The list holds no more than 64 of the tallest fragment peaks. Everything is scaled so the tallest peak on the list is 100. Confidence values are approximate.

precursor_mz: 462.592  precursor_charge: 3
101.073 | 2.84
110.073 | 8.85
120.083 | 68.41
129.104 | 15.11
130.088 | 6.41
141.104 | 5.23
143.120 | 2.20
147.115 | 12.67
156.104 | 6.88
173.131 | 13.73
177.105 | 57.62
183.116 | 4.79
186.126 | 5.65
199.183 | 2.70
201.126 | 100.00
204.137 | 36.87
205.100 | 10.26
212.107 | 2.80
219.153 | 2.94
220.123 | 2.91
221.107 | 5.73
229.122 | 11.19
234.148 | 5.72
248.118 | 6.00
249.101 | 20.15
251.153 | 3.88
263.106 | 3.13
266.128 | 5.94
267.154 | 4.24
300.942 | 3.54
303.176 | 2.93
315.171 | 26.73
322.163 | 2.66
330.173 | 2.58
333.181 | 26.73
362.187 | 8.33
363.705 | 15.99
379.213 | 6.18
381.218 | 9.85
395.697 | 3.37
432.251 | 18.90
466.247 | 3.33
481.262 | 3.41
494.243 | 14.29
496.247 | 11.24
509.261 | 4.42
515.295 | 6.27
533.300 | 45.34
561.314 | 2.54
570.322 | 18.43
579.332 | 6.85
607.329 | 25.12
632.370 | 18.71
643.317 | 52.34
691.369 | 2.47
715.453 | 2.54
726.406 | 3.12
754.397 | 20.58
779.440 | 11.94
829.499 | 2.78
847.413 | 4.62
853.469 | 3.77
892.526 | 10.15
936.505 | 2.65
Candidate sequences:
* DIQHLFVTVEGK | near certain, 99%
Mods: none; Intensity explained: 67%; Backbone bonds with an ion: 10 of 11; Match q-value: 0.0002; Order taken from the database: D1-I2
Peaks accounted for:
101.073 | 2.84 "immonium Q"
110.073 | 8.85 "immonium H"
120.083 | 68.41 "immonium F"
129.104 | 15.11 "y1-H2O"
130.088 | 6.41 "y1-NH3"
141.104 | 5.23 "n/a"
143.120 | 2.20 "n/a"
147.115 | 12.67 "y1"
156.104 | 6.88 "n/a"
173.131 | 13.73 "n/a"
177.105 | 57.62 "n/a"
183.116 | 4.79 "n/a"
186.126 | 5.65 "y2-H2O"
199.183 | 2.70 "n/a"
201.126 | 100.00 "a2"
204.137 | 36.87 "y2"
205.100 | 10.26 "n/a"
212.107 | 2.80 "n/a"
219.153 | 2.94 "n/a"
220.123 | 2.91 "n/a"
221.107 | 5.73 "n/a"
229.122 | 11.19 "b2"
234.148 | 5.72 "n/a"
248.118 | 6.00 "n/a"
249.101 | 20.15 "n/a"
251.153 | 3.88 "int HL"
263.106 | 3.13 "n/a"
266.128 | 5.94 "int QH"
267.154 | 4.24 "y5 2+"
300.942 | 3.54 "n/a"
303.176 | 2.93 "n/a"
315.171 | 26.73 "y3-H2O"
322.163 | 2.66 "n/a"
330.173 | 2.58 "int TVE"
333.181 | 26.73 "y3"
362.187 | 8.33 "n/a"
363.705 | 15.99 "n/a"
379.213 | 6.18 "int IQH"
381.218 | 9.85 "y7-H2O 2+"
395.697 | 3.37 "n/a"
432.251 | 18.90 "y4"
466.247 | 3.33 "a4"
481.262 | 3.41 "n/a"
494.243 | 14.29 "b4"
496.247 | 11.24 "n/a"
509.261 | 4.42 "n/a"
515.295 | 6.27 "y9 2+"
533.300 | 45.34 "y5"
561.314 | 2.54 "n/a"
570.322 | 18.43 "y10-H2O 2+"
579.332 | 6.85 "y10 2+"
607.329 | 25.12 "b5"
632.370 | 18.71 "y6"
643.317 | 52.34 "n/a"
691.369 | 2.47 "n/a"
715.453 | 2.54 "n/a"
726.406 | 3.12 "a6"
754.397 | 20.58 "b6"
779.440 | 11.94 "y7"
829.499 | 2.78 "n/a"
847.413 | 4.62 "n/a"
853.469 | 3.77 "b7"
892.526 | 10.15 "y8"
936.505 | 2.65 "b8-H2O"

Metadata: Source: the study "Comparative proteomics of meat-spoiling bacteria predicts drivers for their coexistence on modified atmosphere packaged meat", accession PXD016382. Sample conditions: material: bacterial cells; medium: meat simulation medium; time: exponential growth phase. The proteins were cleaved with trypsin. Instrument: Q Exactive HF-X (fragmentation by HCD).